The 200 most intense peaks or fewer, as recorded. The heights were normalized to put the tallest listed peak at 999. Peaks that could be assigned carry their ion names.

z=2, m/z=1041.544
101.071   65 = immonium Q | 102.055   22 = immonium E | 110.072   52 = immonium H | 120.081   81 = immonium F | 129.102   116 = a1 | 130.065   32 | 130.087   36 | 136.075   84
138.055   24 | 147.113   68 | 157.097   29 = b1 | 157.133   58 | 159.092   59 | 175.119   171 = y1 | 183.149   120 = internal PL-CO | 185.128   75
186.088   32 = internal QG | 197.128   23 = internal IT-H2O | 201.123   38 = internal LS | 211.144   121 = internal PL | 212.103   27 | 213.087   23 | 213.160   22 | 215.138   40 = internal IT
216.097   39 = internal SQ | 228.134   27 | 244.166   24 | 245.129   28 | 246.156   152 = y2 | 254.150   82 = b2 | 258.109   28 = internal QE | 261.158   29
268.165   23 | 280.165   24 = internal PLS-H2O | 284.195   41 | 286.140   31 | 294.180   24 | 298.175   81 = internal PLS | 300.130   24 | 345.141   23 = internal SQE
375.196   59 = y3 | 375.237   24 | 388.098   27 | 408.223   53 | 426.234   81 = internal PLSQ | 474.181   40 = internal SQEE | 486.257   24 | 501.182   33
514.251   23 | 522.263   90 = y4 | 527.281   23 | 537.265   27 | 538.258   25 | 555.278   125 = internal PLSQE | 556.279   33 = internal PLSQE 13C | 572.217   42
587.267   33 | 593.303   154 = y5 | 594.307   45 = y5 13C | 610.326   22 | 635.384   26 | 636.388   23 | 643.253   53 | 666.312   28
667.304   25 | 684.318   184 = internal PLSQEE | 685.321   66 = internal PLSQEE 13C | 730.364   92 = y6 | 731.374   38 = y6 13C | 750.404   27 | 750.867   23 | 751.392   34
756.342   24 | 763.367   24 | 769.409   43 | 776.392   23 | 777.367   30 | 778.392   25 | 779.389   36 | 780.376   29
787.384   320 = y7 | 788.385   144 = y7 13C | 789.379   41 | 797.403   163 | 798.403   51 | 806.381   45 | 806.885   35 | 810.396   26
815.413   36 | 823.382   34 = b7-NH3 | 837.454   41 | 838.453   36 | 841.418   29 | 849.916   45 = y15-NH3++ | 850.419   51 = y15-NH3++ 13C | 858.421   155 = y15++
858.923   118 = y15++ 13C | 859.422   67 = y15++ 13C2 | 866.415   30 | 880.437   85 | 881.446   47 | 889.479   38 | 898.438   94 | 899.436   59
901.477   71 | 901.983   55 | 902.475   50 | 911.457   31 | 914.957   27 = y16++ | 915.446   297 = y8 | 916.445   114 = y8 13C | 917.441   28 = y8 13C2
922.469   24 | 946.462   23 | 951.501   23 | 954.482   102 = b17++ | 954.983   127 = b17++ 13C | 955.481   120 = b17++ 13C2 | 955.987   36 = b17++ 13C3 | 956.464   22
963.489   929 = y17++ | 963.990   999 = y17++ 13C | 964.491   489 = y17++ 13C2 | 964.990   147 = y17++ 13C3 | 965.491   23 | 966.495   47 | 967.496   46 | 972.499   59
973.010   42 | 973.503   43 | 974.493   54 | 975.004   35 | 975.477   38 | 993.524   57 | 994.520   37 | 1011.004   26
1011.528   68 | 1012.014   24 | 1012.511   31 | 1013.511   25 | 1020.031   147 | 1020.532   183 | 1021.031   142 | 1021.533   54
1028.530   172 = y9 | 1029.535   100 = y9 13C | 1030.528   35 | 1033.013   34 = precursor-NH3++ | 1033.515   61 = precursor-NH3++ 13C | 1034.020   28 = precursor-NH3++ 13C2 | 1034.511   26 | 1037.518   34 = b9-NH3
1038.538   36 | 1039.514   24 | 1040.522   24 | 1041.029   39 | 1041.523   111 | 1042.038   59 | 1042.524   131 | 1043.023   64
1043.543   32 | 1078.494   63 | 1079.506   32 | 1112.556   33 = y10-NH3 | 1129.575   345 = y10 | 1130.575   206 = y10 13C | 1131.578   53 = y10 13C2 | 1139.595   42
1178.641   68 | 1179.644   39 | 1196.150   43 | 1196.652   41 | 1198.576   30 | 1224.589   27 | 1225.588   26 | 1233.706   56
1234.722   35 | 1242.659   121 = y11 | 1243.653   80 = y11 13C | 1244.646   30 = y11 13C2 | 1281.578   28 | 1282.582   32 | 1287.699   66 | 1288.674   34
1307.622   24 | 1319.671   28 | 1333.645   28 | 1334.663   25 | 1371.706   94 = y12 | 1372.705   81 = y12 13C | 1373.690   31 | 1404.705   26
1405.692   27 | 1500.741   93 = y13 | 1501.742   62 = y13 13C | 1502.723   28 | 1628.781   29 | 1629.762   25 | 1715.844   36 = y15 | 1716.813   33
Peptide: (+43.01)-IPLSQEEITLQGHAFEAR 90%
Modified residues: carbamylation on the N-terminus
Formula: C91H144N26O30
Theoretical neutral mass: 2081.0542 Da
Cleavages seen: 16 of 17
From protein: Methylcrotonoyl-CoA carboxylase subunit alpha, mitochondrial (MCCC1, Q96RQ3)
Location: 368-385
Protein's organism: Homo sapiens

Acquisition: The sample analysed here came from Homo sapiens. Experimental condition: material: cell line; strain: KURAMOCHI. The proteins underwent trypsin digestion. Peptide fragmentation: HCD.